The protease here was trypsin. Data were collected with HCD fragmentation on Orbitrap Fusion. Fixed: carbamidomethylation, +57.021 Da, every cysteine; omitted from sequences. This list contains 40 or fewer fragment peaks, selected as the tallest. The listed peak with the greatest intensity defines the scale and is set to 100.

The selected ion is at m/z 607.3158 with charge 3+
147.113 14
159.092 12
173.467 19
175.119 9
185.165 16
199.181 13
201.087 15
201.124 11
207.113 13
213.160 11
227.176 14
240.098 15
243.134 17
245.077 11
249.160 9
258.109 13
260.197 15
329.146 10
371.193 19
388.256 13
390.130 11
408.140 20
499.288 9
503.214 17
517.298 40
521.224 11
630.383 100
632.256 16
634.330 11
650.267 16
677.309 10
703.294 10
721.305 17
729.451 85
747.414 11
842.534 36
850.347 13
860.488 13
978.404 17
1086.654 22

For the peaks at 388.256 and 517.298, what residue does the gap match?
Observed difference: 129.042. Matching residue: glutamate (E). Residue mass: 129.043.

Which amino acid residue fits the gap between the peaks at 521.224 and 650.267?
The residue mass of glutamate (E) is 129.043, which matches the gap of 129.043.

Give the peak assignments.
y1: 147.113
internal LV-CO: 185.165
internal EA: 201.087
internal LV: 213.160
internal EQ-H2O: 240.098
internal LE: 243.134
b2: 245.077
internal EQ: 258.109
y2: 260.197
internal AEQ: 329.146
internal EQL: 371.193
y3: 388.256
b3-H2O: 390.130
b3: 408.140
y4-H2O: 499.288
b4-H2O: 503.214
y4: 517.298
b4: 521.224
y5: 630.383
b5-H2O: 632.256
b5: 650.267
b6-H2O: 703.294
b6: 721.305
y6: 729.451
y7: 842.534
b7: 850.347
b8: 978.404

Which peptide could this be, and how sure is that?
EDYLEAEQLVIEQLK
Chance of being right: 0.99
Other candidates: none in contention

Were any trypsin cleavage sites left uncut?
None present.

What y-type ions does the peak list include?
y1, y2, y3, y4, y5, y6 and y7.

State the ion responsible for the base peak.
The peak at m/z 630.383 comes from y5, that is, the last 5 residues (IEQLK), charge 1+.

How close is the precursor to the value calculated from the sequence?
With a calculated m/z of 607.3156, the error comes to +0.3 ppm.